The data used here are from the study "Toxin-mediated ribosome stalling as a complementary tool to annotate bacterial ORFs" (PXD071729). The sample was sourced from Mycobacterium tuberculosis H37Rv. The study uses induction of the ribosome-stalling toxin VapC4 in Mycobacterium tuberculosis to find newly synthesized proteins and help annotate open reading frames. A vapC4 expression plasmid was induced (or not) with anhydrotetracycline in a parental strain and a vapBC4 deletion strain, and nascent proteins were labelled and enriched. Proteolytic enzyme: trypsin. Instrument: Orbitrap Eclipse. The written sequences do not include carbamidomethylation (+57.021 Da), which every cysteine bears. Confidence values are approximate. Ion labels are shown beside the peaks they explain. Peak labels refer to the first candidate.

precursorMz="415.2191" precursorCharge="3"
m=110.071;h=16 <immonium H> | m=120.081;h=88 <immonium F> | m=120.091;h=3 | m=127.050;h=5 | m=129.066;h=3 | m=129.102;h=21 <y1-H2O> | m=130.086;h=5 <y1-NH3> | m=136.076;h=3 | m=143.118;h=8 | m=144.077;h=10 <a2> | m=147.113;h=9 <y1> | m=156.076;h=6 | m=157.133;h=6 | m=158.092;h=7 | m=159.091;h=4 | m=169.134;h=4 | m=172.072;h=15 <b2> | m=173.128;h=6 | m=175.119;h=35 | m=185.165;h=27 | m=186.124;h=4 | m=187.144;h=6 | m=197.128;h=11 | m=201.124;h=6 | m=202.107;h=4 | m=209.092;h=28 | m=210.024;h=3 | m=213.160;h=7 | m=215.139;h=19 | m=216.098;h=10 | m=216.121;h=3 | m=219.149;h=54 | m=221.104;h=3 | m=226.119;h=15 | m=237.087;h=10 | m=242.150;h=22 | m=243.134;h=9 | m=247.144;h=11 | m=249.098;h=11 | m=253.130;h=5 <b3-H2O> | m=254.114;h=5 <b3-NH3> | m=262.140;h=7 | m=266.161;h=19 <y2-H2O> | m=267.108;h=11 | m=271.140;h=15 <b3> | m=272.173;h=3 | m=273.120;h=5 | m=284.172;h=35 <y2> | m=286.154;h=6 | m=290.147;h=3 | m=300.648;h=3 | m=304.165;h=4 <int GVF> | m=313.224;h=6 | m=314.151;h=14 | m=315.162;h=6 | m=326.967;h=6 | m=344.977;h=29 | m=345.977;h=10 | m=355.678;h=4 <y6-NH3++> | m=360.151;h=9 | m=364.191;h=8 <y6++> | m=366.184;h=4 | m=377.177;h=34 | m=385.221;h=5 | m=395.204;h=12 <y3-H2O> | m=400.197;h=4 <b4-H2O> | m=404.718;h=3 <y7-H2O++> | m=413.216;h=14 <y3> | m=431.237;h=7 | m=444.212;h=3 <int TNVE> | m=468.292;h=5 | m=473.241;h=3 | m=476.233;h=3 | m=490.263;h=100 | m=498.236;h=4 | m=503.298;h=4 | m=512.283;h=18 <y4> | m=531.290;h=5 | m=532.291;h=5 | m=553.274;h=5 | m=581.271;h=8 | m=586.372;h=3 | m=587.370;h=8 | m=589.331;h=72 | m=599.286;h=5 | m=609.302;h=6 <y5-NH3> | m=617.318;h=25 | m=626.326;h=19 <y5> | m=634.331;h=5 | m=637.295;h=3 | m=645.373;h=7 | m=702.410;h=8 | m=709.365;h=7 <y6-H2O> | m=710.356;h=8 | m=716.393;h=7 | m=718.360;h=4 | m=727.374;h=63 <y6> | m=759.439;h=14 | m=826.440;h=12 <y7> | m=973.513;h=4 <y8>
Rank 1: NGVFVTNVEHK
Estimated confidence: confident, 99%
Competing matches: none found
Molecular formula: C55H86N16O17
Precursor error: -0.2 ppm
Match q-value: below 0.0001
Source protein: Broad-specificity linear acyl-CoA dehydrogenase FadE5 (fadE5, O53666)
Probable co-eluting peptide: AGLVISDR (2+), giving b2 129.066 | y1 175.119 | b3 242.150 | y2 290.147 | y3 377.177 | y4 490.263 | y5 589.331 | y7 759.439